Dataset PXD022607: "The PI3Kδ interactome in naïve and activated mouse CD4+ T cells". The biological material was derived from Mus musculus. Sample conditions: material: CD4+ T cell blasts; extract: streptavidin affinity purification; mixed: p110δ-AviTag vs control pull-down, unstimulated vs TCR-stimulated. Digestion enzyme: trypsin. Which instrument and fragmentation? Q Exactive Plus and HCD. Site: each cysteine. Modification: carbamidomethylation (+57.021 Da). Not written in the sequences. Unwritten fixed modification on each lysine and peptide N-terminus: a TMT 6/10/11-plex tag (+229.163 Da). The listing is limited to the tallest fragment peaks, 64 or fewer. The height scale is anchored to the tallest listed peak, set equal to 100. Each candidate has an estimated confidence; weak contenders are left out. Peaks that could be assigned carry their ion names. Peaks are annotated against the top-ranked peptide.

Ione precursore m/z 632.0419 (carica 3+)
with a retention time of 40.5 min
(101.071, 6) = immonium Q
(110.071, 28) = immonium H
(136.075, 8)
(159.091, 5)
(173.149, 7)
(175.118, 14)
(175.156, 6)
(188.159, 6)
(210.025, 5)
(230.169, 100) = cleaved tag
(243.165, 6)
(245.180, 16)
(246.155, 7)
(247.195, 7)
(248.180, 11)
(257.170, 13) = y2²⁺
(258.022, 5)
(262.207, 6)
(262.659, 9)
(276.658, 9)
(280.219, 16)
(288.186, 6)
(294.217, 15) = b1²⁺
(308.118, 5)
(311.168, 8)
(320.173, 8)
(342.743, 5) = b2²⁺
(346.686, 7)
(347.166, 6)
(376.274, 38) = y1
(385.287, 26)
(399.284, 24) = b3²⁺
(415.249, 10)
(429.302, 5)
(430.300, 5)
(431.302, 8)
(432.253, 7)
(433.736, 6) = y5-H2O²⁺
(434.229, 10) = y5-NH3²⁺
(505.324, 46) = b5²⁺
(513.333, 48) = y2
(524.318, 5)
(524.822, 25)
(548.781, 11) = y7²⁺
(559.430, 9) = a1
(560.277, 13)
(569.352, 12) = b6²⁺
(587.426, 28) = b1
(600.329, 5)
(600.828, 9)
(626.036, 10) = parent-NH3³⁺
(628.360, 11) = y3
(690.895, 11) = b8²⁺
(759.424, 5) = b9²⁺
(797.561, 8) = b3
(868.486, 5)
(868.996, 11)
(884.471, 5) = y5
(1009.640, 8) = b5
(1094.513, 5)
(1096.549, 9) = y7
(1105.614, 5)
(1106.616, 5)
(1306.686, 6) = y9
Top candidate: KPLPDQQDHK with an M+1 precursor
Reliability: good
Molecular formula: C76[13C]12H144N19[15N]3O23
Calculated mass: 1892.1088 Da
Explained intensity: 59%
Backbone bonds with an ion: 8 of 9
Precursor neutral mass: 1893.104 Da (M+1 peak)
Order not fixed by the main ion series: P4-D5